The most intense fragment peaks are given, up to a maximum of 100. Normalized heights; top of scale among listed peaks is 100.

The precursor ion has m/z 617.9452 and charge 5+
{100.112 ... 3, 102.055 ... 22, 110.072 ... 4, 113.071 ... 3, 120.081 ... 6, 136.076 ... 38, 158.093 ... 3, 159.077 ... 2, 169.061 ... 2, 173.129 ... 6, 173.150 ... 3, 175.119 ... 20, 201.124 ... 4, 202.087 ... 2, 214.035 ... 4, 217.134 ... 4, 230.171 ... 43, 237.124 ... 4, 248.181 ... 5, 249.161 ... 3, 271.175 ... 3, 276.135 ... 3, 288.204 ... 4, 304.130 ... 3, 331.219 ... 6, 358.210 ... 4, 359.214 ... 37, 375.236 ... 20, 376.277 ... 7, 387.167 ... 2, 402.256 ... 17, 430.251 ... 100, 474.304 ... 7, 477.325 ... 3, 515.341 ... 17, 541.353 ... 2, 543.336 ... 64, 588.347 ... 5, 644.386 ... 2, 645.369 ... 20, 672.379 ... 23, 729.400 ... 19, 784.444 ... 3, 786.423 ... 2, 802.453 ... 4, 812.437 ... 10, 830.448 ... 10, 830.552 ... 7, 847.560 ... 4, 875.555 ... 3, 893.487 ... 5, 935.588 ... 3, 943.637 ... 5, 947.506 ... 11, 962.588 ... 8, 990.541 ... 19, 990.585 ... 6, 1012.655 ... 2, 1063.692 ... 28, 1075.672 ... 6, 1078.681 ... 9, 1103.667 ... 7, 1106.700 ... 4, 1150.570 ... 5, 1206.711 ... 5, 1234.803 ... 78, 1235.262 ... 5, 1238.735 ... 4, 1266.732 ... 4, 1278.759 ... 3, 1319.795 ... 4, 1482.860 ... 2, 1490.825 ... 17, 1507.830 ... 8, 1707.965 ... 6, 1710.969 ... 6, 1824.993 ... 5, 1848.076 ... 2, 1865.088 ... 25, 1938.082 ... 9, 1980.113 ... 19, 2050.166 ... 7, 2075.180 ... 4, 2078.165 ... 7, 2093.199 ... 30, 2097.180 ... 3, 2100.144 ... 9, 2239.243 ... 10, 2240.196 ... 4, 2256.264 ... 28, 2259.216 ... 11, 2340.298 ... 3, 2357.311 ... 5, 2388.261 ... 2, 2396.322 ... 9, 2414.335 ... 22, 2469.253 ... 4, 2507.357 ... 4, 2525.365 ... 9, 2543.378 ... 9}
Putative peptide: (tmt)-EAIEGTYIDK(tmt)K(tmt)C(cam)PFTGNVSIR (prob. 99%)
Mods: a TMT 6/10/11-plex tag on the N-terminus, a TMT 6/10/11-plex tag on K10, a TMT 6/10/11-plex tag on K11 and carbamidomethylation on C12; Error: +0.3 ppm; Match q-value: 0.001; Source protein: Small ribosomal subunit protein uS17 (RPS11, P62280); Organism: Homo sapiens; Observed mass: 3084.690 Da; Residues whose order the peaks leave open: none
Peak labels: imm(E) = 102.055; imm(F) = 120.081; imm(Y) = 136.076; y1-NH3 = 158.093; int(GT) = 159.077; int(SI-CO) = 173.129; y1 = 175.119; int(SI) = 201.124; tag ion = 230.171; y2-NH3 = 271.175; y2 = 288.204; a1 = 331.219; y3-NH3 = 358.210; b1 = 359.214; y3 = 375.236; a2 = 402.256; b2 = 430.251; y4 = 474.304; a3 = 515.341; b3 = 543.336; y5 = 588.347; a4 = 644.386; y6 = 645.369; b4 = 672.379; b5 = 729.400; a6 = 802.453; b6-H2O = 812.437; b6 = 830.448; int(DK(tmt)K(tmt)) = 830.552; int(K(tmt)K(tmt)C(cam)) = 875.555; y8 = 893.487; int(IDK(tmt)K(tmt)) = 943.637; y9 = 990.541; int(DK(tmt)K(tmt)C(cam)) = 990.585; y10 = 1150.570; y11 = 1507.830; y12-NH3 = 1848.076; y12 = 1865.088; y13 = 1980.113; y14-H2O = 2075.180; b12-H2O = 2078.165; y14 = 2093.199; y15-NH3 = 2239.243; y15 = 2256.264; b14 = 2340.298; y16 = 2357.311; y17-H2O = 2396.322; y17 = 2414.335; y18-H2O = 2525.365; y18 = 2543.378

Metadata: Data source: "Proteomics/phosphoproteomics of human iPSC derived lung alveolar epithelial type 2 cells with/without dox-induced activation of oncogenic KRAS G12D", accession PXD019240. The sample derives from Homo sapiens. The sample: strain: iPSC line with NKX2-1 GFP and SFTPC tdTomato reporters; material: iPSC-derived alveolar epithelial type 2 cells; genotype: doxycycline-inducible KRAS G12D in AAVS1; extract: whole proteome; tmt mix: doxycycline vs vehicle. The protease here was trypsin. Acquired on Q Exactive HF-X. Processing: isotope clusters collapsed and converted to charge 1; other peaks left as measured.